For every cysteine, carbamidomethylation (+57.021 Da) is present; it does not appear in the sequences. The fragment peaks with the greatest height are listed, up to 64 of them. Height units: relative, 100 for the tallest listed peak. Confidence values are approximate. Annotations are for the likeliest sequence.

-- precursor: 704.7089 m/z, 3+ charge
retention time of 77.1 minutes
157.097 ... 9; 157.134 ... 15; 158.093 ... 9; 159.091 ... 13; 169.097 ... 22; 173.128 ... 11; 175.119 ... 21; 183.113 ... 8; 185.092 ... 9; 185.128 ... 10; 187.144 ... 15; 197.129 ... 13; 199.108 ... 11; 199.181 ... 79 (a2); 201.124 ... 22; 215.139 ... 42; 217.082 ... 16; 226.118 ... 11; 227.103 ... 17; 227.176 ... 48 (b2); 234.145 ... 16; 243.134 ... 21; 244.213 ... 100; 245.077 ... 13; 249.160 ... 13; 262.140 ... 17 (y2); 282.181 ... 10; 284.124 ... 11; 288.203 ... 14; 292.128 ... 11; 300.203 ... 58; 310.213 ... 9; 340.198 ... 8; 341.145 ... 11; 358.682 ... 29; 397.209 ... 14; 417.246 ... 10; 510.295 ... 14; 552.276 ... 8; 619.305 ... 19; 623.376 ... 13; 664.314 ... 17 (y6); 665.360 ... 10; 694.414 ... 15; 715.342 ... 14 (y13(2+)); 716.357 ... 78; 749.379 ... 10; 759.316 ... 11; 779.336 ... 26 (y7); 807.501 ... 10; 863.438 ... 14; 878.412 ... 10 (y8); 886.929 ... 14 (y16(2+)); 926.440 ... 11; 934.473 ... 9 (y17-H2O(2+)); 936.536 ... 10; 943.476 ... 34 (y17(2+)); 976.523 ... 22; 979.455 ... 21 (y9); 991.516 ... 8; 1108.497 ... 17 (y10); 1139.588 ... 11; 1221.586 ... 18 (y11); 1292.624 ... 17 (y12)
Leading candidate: ILITLEHALETVDSSEVDK [0.99]
PTMs: none | Monoisotopic mass: 2111.0998 Da | Mass error: +2.4 ppm | Bond coverage: 11 of 18 | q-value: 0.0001 | From protein: Spatacsin C-terminal domain-containing protein (EHI_141850, C4LW31) | Residues: 320-338 | Species: Entamoeba histolytica | Neutral mass: 2111.105 Da

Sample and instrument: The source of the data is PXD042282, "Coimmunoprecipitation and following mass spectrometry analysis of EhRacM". The sample is from Entamoeba histolytica HM-1:IMSS. Sample conditions: strain: HM-1:IMSS; material: trophozoites; genotype: empty vector (pEhEx-HA mock); treatment: DSP crosslinking; medium: BIS medium; extract: anti-HA co-immunoprecipitation eluate. Cleaved with trypsin. Instrument = Orbitrap Fusion Lumos.